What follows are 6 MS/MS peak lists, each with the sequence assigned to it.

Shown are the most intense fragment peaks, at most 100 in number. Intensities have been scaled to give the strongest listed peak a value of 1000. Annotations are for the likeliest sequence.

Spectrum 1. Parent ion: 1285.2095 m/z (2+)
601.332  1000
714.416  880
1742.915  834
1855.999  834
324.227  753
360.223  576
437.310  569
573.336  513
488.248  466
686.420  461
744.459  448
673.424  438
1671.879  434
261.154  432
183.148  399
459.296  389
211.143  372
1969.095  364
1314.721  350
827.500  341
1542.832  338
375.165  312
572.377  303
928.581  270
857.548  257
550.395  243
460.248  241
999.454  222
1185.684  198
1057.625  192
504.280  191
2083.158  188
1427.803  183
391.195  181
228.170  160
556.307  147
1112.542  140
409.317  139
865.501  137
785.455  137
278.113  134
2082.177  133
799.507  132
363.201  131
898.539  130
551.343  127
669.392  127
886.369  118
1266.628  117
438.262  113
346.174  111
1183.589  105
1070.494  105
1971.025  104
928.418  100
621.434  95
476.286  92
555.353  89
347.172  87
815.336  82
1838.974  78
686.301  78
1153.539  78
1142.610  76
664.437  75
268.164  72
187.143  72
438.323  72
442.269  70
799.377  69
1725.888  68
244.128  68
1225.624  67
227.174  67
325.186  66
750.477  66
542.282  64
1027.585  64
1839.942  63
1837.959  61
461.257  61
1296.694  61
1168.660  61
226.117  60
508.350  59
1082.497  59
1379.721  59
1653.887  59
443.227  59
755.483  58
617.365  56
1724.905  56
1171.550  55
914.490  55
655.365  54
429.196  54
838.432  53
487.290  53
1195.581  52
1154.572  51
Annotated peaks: 261.154: y(2); 360.223: y(3); 459.296: y(4); 572.377: y(5); 673.424: y(6); 744.459: y(7); 857.548: y(8); 928.581: y(9); 1057.625: y(10); 1185.684: y(11); 1314.721: y(12); 1427.803: y(13); 1542.832: y(14); 1671.879: y(15); 1742.915: y(16); 1855.999: y(17); 1969.095: y(18); 2082.177: y(19); 278.113: b(3); 375.165: b(4); 488.248: b(5); 601.332: b(6); 714.416: b(7); 827.500: b(8); 898.539: b(9); 1027.585: b(10); 1142.610: b(11); 244.128: y(2)-17; 442.269: y(4)-17; 555.353: y(5)-17; 1168.660: y(11)-17; 1653.887: y(15)-18; 1724.905: y(16)-18; 1725.888: y(16)-17; 1838.974: y(17)-17; 347.172: a(4); 573.336: a(6); 686.420: a(7); 799.507: a(8); 183.148: PI-28 internal; 211.143: PI internal; 227.174: IL internal; 324.227: PIL internal; 429.196: IAED internal; 437.310: PILI internal; 487.290: YPIL internal; 550.395: PILII internal; 621.434: PILIIA internal
Plausible peptides:
1. GGYPILIIAEDIEQEALATLVVNK | almost certain
PTMs: none | Share of listed intensity explained: 74% | Stretches of unproven order: G1-Y3, N23-K24

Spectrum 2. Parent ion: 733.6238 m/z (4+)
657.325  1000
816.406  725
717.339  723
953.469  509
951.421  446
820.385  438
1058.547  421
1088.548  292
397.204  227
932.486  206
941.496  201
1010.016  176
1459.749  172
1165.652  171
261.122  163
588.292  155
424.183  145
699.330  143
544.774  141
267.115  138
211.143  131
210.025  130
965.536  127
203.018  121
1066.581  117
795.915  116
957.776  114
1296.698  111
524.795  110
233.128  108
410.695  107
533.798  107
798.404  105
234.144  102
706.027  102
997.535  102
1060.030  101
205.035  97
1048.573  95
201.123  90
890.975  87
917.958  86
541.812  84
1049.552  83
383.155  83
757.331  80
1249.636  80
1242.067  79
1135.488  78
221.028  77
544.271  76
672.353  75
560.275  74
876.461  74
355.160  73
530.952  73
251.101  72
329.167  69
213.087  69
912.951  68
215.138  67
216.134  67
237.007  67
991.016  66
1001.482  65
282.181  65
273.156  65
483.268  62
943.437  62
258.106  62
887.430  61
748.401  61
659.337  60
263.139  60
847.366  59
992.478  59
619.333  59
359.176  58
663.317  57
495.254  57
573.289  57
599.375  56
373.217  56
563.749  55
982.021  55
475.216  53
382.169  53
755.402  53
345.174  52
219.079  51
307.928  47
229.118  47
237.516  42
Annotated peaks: 234.144: y(2); 397.204: y(3); 560.275: y(4); 657.325: y(5); 329.167: y(5)^2; 820.385: y(6); 410.695: y(6)^2; 951.421: y(7); 917.958: y(15)^2; 953.469: y(16)^2; 1010.016: y(17)^2; 1058.547: y(18)^2; 706.027: y(18)^3; 273.156: b(3); 475.216: b(5); 588.292: b(6); 717.339: b(7); 359.176: b(7)^2; 816.406: b(8); 890.975: b(17)^2; 941.496: b(18)^2; 991.016: b(19)^2; 216.134: y(2)-18; 1049.552: y(18)-18^2; 699.330: b(7)-18; 798.404: b(8)-18; 932.486: b(18)-18^2; 982.021: b(19)-18^2; 201.123: TV internal; 211.143: PI internal; 229.118: DL internal; 233.128: YP-28 internal; 251.101: YS internal; 261.122: YP internal; 282.181: PIA internal; 424.183: YPY internal
Plausible peptides:
1. SGKSDLEVPIAIRPTSETVMYPYYSK | almost certain
PTMs: none | Share of listed intensity explained: 60% | Stretches of unproven order: S1-K3, S4-D5, I12-E17, S25-K26

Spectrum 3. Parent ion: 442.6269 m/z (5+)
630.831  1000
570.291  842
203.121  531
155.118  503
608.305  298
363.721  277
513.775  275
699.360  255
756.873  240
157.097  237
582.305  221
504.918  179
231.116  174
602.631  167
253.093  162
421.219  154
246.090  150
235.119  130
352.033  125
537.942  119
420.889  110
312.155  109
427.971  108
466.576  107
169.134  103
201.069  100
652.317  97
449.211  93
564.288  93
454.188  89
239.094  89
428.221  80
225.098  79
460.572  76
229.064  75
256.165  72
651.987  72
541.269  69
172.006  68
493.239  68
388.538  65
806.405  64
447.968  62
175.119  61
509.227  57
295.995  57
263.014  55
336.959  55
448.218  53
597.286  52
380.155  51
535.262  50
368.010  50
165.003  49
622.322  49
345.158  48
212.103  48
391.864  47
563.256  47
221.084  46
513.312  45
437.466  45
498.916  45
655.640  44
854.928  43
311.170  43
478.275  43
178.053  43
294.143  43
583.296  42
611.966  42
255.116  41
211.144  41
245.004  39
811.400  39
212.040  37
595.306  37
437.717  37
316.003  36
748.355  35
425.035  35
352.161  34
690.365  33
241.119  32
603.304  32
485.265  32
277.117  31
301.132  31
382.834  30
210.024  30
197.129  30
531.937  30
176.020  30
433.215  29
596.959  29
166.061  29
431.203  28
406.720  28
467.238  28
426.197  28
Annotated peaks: 175.119: y(1); 513.312: y(5); 363.721: y(7)^2; 485.265: y(10)^2; 513.775: y(11)^2; 582.305: y(12)^2; 388.538: y(12)^3; 630.831: y(13)^2; 420.889: y(13)^3; 699.360: y(14)^2; 466.576: y(14)^3; 756.873: y(15)^2; 504.918: y(15)^3; 806.405: y(16)^2; 537.942: y(16)^3; 854.928: y(17)^2; 570.291: y(17)^3; 608.305: y(18)^3; 651.987: y(19)^3; 157.097: b(2); 256.165: b(3); 622.322: y(13)-17^2; 748.355: y(15)-17^2; 169.134: PV-28 internal; 197.129: PV internal; 203.121: VM-28 internal; 211.144: PI internal; 212.103: NP internal; 225.098: DH-28 internal; 231.116: VM internal; 235.119: HP internal; 246.090: MN internal; 253.093: DH internal; 311.170: NPV internal; 312.155: PVD internal; 345.158: VMN internal; 352.161: VDH internal; 426.197: NPVD internal; 449.211: PVDH internal; 652.317: y(19)^3 M+1
Plausible peptides:
1. GVVMNPVDHPHGGGEGRAPIGR | almost certain
PTMs: none | Share of listed intensity explained: 64% | Stretches of unproven order: G1-V2, G13-E15, G16-R17, A18-G21

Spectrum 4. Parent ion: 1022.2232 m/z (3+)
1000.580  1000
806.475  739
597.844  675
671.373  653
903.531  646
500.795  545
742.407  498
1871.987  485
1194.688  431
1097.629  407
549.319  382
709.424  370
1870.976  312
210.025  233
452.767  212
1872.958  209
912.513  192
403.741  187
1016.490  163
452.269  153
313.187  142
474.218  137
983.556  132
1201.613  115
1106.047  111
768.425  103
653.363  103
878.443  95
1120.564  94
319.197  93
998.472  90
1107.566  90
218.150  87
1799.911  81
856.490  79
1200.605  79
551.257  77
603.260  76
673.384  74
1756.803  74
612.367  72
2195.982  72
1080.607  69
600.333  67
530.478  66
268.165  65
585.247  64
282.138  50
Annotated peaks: 218.150: y(2); 319.197: y(3); 612.367: y(6); 709.424: y(7); 806.475: y(8); 403.741: y(8)^2; 903.531: y(9); 452.269: y(9)^2; 1000.580: y(10); 500.795: y(10)^2; 1097.629: y(11); 549.319: y(11)^2; 1194.688: y(12); 597.844: y(12)^2; 1016.490: b(11); 1200.605: b(13); 1799.911: b(19); 1870.976: b(20); 983.556: y(10)-17; 1080.607: y(11)-17; 768.425: y(16)-17^2; 268.165: b(3)-18; 998.472: b(11)-18; 313.187: PSK internal; 600.333: PSKSSI internal; 1201.613: b(13) M+1; 1871.987: b(20) M+1
Plausible peptides:
1. ITASDVETAAGIAPSKSSIAPPPPPPPPVTAK | highly likely
PTMs: none | Share of listed intensity explained: 70% | Stretches of unproven order: I1-G11, I12-A13, P14-I19, P27-V29, A31-K32

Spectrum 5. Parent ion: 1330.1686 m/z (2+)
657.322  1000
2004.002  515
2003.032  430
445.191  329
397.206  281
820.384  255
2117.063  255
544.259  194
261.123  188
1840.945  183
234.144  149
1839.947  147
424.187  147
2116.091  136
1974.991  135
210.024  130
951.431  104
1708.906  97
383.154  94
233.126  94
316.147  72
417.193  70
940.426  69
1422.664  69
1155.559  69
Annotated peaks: 234.144: y(2); 397.206: y(3); 657.322: y(5); 820.384: y(6); 951.431: y(7); 316.147: b(3); 445.191: b(4); 544.259: b(5); 1708.906: b(16); 1839.947: b(17); 233.126: YP-28 internal; 261.123: YP internal; 424.187: YPY internal; 1840.945: b(17) M+1
Plausible peptides:
1. SDLEVPIAIRPTSETVMYPYYSK | highly likely
PTMs: none | Share of listed intensity explained: 62% | Stretches of unproven order: S1-L3, P6-V16, P19-Y20, S22-K23

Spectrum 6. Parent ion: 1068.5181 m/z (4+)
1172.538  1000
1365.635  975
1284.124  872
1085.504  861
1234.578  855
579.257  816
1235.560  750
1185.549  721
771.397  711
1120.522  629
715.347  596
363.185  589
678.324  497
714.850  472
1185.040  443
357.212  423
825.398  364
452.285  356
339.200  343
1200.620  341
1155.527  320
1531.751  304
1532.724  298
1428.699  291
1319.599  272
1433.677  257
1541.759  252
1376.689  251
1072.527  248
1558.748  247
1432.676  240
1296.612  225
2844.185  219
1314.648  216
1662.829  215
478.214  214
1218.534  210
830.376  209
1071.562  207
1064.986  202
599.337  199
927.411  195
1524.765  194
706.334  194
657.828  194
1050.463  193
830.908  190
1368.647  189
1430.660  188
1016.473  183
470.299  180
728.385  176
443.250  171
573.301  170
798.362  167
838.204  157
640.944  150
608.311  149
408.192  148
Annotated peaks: 363.185: y(3); 478.214: y(4); 579.257: y(5); 678.324: y(6); 825.398: y(7); 1085.504: y(9); 1172.538: y(10); 1120.522: y(19)^2; 1185.040: y(20)^2; 1234.578: y(21)^2; 1284.124: y(22)^2; 1365.635: y(23)^2; 357.212: b(4); 470.299: b(5); 599.337: b(6); 728.385: b(7); 1071.562: b(11); 1200.620: b(12); 1314.648: b(13); 657.828: b(13)^2; 1428.699: b(14); 714.850: b(14)^2; 1541.759: b(15); 771.397: b(15)^2; 1155.527: y(10)-17; 1430.660: y(12)-18; 339.200: b(4)-18; 452.285: b(5)-18; 706.334: b(14)-17^2; 1524.765: b(15)-17; 1296.612: b(24)-18^2; 408.192: PYF internal; 443.250: VTLE internal; 715.347: b(14)^2 M+1; 1185.549: y(20)^2 M+1
Plausible peptides:
1. GVVTLEEGKSAENNLYVVEGMQFDRGYISPYFVTDSEK | almost certain
PTMs: none | Share of listed intensity explained: 73% | Stretches of unproven order: G1-T4, G8-A11, G20-I28, P30-Y31, S36-K38

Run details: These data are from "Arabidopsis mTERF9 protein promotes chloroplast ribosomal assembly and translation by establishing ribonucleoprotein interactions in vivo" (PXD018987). In terms of species, the sample is from Arabidopsis thaliana. The digesting enzyme was trypsin. Source instrument: Q Exactive.